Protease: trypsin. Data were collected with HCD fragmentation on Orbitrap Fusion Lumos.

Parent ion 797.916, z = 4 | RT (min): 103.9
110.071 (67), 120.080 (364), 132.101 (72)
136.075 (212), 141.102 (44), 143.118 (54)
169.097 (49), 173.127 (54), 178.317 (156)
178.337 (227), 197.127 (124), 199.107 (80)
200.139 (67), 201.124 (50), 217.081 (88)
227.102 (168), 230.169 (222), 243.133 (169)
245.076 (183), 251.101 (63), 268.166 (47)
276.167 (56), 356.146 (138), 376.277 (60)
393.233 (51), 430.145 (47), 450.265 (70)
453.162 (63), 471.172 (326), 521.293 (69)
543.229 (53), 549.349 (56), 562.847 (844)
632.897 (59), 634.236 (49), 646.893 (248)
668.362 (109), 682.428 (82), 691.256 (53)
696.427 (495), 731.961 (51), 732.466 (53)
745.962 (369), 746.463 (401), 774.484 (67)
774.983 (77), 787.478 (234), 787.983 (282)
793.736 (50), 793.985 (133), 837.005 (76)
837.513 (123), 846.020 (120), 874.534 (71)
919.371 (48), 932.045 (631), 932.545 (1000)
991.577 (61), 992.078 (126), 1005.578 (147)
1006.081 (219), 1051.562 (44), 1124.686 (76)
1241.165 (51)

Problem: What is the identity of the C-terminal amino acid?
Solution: Leucine or isoleucine, symbol L/I.

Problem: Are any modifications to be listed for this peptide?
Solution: Yes; a TMT 6/10/11-plex tag on the N-terminus and a TMT 6/10/11-plex tag on K6.

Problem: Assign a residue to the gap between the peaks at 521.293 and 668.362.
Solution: For a gap of 147.069, the match is phenylalanine (F), with residue mass 147.068.

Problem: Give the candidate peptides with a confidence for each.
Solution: [TMT6plex]-YGAFVK[TMT6plex]PAVVTVGDFPEEDYGLDEI, almost certain, 99%

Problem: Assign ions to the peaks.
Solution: {"Imm-F": 120.080, "y1": 132.101, "Imm-Y": 136.075, "int. PA-28": 141.102, "int. PA": 169.097, "int. VT-28": 173.127, "int. PE-28": 199.107, "int. VT": 201.124, "int. ED-28": 217.081, "int. PE": 227.102, "cleaved tag": 230.169, "y2-18": 243.133, "int. ED": 245.076, "int. PAV": 268.166, "int. PEE": 356.146, "b1": 393.233, "int. PEED": 471.172, "b3": 521.293, "b6^2": 562.847, "int. PEEDY": 634.236, "b8^2": 646.893, "b4": 668.362, "int. PEEDYG": 691.256, "b9^2": 696.427, "b10^2": 745.962, "b10^2+i": 746.463, "b11-18^2": 787.478, "b11-18^2+i": 787.983, "b12-17^2": 837.513, "b12^2": 846.020, "b13^2": 874.534, "b14^2": 932.045, "b14^2+i": 932.545, "b15^2": 1005.578, "b15^2+i": 1006.081, "b6": 1124.686}

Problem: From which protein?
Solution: Tubulin-folding cofactor B (TBCB, Q99426), residues 220 to 244.